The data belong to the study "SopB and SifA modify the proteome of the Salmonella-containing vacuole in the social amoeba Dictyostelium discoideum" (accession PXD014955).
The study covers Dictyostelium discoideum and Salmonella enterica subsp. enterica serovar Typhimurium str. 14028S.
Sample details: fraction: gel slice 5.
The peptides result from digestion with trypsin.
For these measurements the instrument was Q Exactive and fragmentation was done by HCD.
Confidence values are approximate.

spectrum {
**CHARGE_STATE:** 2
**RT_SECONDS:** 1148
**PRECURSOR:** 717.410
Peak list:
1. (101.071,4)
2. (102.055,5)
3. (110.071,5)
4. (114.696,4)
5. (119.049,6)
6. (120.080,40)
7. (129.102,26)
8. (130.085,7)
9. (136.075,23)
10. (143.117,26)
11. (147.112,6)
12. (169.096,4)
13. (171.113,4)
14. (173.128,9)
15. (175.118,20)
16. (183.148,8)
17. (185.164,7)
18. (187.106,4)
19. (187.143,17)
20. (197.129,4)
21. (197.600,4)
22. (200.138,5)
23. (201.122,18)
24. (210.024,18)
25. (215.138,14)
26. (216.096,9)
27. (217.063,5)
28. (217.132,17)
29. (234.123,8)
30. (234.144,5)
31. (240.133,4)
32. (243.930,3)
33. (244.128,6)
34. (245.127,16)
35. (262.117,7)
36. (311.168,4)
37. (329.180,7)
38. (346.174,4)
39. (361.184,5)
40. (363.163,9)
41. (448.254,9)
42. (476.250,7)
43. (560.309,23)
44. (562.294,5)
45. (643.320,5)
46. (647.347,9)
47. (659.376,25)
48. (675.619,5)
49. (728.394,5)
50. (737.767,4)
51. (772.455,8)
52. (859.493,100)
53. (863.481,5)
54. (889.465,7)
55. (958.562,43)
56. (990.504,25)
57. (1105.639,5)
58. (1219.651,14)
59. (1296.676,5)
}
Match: LTNFVSIVSQGLR - confident
Calculated monoisotopic mass: 1432.8038 Da
Share of listed intensity explained: 63%
Bonds covered: 8 of 12
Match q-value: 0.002
Order taken from the database: L1-T2, S9-L12
Matched peaks: 101.071: Q immonium, 120.080: F immonium, 143.117: int GL-CO, 169.096: int VS-H2O, 171.113: int GL, 173.128: int SI-CO, 175.118: y1, 187.106: int VS, 187.143: a2, 197.129: b2-H2O, 201.122: int SI, 215.138: b2, 216.096: int TN, 234.123: int NF-CO, 262.117: int NF, 311.168: b3-H2O, 329.180: b3, 361.184: int NFV, 363.163: int TNF, 448.254: a4, 476.250: b4, 560.309: y5, 659.376: y6, 772.455: y7, 859.493: y8, 958.562: y9, 1105.639: y10, 1219.651: y11